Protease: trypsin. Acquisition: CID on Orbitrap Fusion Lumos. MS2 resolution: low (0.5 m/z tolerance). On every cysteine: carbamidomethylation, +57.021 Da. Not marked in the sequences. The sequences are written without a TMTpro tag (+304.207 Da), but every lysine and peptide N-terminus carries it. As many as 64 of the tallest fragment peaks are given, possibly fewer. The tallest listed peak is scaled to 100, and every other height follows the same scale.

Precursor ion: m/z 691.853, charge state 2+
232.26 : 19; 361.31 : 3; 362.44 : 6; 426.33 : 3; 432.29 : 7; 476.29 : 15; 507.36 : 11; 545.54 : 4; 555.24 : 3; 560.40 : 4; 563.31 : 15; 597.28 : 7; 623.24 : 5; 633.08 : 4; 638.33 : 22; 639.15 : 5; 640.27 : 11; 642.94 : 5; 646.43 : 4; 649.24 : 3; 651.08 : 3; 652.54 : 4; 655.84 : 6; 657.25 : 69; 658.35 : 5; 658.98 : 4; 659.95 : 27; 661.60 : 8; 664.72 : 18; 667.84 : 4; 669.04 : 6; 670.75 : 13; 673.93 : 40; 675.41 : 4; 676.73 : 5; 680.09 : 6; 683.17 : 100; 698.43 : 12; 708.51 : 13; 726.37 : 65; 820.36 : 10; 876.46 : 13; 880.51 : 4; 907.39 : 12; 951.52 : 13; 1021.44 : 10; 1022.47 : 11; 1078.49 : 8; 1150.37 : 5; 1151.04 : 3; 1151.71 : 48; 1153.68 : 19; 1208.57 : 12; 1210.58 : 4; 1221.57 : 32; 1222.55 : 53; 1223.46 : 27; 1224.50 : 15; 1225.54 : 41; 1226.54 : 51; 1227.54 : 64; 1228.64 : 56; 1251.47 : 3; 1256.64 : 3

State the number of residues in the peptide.
It contains 11 residues.

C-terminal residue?
Arginine, R.

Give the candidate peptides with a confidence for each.
GNSYPGAAEGR, firm, 99%

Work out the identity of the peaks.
{"y2": 232.26, "y3": 361.31, "y4": 432.29, "y6": 560.40, "y7": 657.25, "y8": 820.36, "y9": 907.39, "y10": 1021.44, "b2": 476.29, "b3": 563.31, "b4": 726.37, "b6": 880.51, "b7": 951.52, "b8": 1022.47, "b9": 1151.71, "b10": 1208.57, "y7-NH3": 640.27, "b4-H2O": 708.51, "a4": 698.43, "precursor-H2O 2+": 683.17, "y7 13C": 658.35}

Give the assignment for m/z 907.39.
Peak at m/z 907.39, assigned y9: the last 9 residues (SYPGAAEGR), charge 1+.

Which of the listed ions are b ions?
b2, b3, b4, b6, b7, b8, b9 and b10.